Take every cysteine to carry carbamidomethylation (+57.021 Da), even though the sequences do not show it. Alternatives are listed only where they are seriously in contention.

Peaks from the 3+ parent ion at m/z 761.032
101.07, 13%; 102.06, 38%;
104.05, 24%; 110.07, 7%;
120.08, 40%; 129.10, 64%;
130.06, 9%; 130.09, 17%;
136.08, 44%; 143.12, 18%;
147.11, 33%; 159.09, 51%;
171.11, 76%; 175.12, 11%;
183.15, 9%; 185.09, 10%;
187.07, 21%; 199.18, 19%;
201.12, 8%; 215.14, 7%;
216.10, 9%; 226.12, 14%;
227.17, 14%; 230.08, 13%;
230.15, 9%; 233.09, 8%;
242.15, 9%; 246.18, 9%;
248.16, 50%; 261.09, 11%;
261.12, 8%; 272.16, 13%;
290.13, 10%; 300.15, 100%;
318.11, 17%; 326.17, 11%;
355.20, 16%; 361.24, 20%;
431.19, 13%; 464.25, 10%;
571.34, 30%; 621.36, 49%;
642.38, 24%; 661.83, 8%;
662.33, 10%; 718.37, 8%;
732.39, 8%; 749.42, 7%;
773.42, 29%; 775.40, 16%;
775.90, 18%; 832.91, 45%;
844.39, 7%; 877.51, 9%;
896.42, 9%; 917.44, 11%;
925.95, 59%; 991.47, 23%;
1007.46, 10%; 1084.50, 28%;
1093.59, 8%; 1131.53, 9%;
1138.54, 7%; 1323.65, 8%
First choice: LGEMWN[Deamidated]NLNDSEKQPYITK - 65%; else LGEMWNN[Deamidated]LNDSEKQPYITK - 25%; else LGEMWNNLN[Deamidated]DSEKQPYITK - 5%
Positional isomers that this scan does not fully resolve.
From protein: High mobility group protein B3 (HMGB3, O15347)
Protein's organism: Homo sapiens
Observed mass: 2280.074 Da
Explained peaks (first sequence):
imm(Q)	101.07
imm(E)	102.06
imm(M)	104.05
y1-H2O	129.10
y1-NH3	130.09
imm(Y)	136.08
a2	143.12
y1	147.11
imm(W)	159.09
b2	171.11
GE internal	187.07
IT internal	215.14
QP internal	226.12
N[Deamidated]N internal	230.08
y2-H2O	230.15
EM-CO internal	233.09
y2	248.16
EM internal	261.09
PY internal	261.12
a3	272.16
b3	300.15
GEM internal	318.11
y3	361.24
b4	431.19
y5	621.36
y11^2	661.83
y11^2 isotope	662.33
y12^2	718.37
y6-NH3	732.39
y6	749.42
y13^2	775.40
y13^2 isotope	775.90
y14^2	832.91
y7	877.51
y15-NH3^2	917.44
y15^2	925.95
y16^2	991.47
y18^2	1084.50
y9	1093.59

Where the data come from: The sample was sourced from Homo sapiens. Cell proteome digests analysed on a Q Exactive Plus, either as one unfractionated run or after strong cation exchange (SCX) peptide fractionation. enzyme=trypsin. The peptide ions were fragmented by HCD.